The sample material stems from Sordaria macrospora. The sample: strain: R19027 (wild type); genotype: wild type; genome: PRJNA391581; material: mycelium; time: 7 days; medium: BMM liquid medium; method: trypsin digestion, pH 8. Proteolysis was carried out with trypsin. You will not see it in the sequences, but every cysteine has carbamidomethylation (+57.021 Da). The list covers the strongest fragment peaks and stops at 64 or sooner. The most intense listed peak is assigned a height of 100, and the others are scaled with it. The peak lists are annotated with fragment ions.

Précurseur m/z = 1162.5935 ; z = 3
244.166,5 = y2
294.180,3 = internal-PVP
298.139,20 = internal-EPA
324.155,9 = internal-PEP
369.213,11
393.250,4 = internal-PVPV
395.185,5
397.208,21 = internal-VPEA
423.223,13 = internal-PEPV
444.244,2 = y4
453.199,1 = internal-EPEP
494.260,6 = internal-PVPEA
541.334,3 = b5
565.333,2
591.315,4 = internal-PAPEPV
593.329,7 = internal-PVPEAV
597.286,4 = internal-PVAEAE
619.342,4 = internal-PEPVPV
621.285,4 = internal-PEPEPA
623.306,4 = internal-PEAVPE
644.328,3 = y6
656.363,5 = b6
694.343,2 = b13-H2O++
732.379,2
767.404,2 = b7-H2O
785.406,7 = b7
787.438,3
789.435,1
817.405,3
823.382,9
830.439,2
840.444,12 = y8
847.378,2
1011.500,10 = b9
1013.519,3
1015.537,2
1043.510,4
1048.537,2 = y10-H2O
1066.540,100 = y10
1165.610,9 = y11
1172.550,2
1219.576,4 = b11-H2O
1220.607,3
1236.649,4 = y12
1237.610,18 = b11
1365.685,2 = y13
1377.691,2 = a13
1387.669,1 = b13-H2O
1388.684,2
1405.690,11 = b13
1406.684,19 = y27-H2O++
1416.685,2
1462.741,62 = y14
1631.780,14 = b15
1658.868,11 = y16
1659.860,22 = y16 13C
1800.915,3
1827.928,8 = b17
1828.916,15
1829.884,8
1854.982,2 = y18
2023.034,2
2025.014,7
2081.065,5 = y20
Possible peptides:
  KDLALDEPEPEPAPEPVPVPEAVPEPVAEAEPK: 99%
Chemical formula: C157H245N35O54
Calculated monoisotopic mass: 3484.7501 Da
Precursor mass error: +2.5 ppm
Cleavages seen: 17 of 32
Species: Sordaria macrospora
Order not fixed by the main ion series: K1-L5, P8-E9, P10-E11, P12-A13, P14-E15, P16-V17, P18-V19, P24-E25, P26-V27, A28-E29, A30-E31, P32-K33